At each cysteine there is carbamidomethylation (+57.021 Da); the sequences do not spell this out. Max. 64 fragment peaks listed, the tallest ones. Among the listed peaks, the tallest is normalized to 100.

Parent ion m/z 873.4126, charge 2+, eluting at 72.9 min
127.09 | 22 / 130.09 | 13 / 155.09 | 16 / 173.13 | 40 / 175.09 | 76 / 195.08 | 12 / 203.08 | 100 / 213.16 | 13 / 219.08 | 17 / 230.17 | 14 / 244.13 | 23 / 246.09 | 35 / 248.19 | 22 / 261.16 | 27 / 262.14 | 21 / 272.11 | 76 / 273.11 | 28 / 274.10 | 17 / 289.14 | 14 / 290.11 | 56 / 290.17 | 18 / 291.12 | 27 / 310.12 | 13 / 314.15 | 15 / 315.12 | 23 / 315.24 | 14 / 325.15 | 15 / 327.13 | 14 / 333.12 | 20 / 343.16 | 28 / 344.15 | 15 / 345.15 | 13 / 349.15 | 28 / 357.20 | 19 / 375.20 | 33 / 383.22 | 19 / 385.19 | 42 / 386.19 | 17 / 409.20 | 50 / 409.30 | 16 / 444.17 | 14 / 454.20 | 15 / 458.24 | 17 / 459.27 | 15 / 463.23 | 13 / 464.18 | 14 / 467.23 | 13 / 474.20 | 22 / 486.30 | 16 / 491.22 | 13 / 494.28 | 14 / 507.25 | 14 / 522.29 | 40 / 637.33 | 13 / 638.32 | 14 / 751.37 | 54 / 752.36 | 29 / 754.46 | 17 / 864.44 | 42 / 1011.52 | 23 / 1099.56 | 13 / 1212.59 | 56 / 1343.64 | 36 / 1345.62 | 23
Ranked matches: {"AMSIMNSFINDIFDK": 0.99}
Modifications: none | Calculated monoisotopic mass: 1744.8164 Da | Explained intensity: 54% | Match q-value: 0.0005 | Protein: Histone H2B (CHLRE_01g062172v5, A8JCT1) | Protein positions: 55-69 | Order not shown by the fragments: A1-M2, N6-S7, D14-K15
Explained peaks:
127.09 | 22 ? / 130.09 | 13 y1-NH3 / 155.09 | 16 ? / 173.13 | 40 ? / 175.09 | 76 a2 / 195.08 | 12 ? / 203.08 | 100 b2 / 213.16 | 13 ? / 219.08 | 17 int. MS / 230.17 | 14 ? / 244.13 | 23 y2-H2O / 246.09 | 35 int. MN / 248.19 | 22 ? / 261.16 | 27 int. FI / 262.14 | 21 y2 / 272.11 | 76 b3-H2O / 273.11 | 28 ? / 274.10 | 17 ? / 289.14 | 14 ? / 290.11 | 56 b3 / 290.17 | 18 ? / 291.12 | 27 ? / 310.12 | 13 ? / 314.15 | 15 ? / 315.12 | 23 ? / 315.24 | 14 ? / 325.15 | 15 ? / 327.13 | 14 ? / 333.12 | 20 int. MNS / 343.16 | 28 ? / 344.15 | 15 ? / 345.15 | 13 ? / 349.15 | 28 int. NSF / 357.20 | 19 ? / 375.20 | 33 int. FIN / 383.22 | 19 ? / 385.19 | 42 b4-H2O / 386.19 | 17 ? / 409.20 | 50 y3 / 409.30 | 16 ? / 444.17 | 14 ? / 454.20 | 15 ? / 458.24 | 17 ? / 459.27 | 15 ? / 463.23 | 13 ? / 464.18 | 14 ? / 467.23 | 13 ? / 474.20 | 22 ? / 486.30 | 16 ? / 491.22 | 13 ? / 494.28 | 14 ? / 507.25 | 14 ? / 522.29 | 40 y4 / 637.33 | 13 y5 / 638.32 | 14 ? / 751.37 | 54 y6 / 752.36 | 29 ? / 754.46 | 17 ? / 864.44 | 42 y7 / 1011.52 | 23 y8 / 1099.56 | 13 ? / 1212.59 | 56 y10 / 1343.64 | 36 y11 / 1345.62 | 23 ?

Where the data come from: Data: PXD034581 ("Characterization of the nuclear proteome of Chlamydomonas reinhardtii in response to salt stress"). Organism of origin: Chlamydomonas reinhardtii. The digest was prepared with trypsin. What were the spectra measured on? maXis.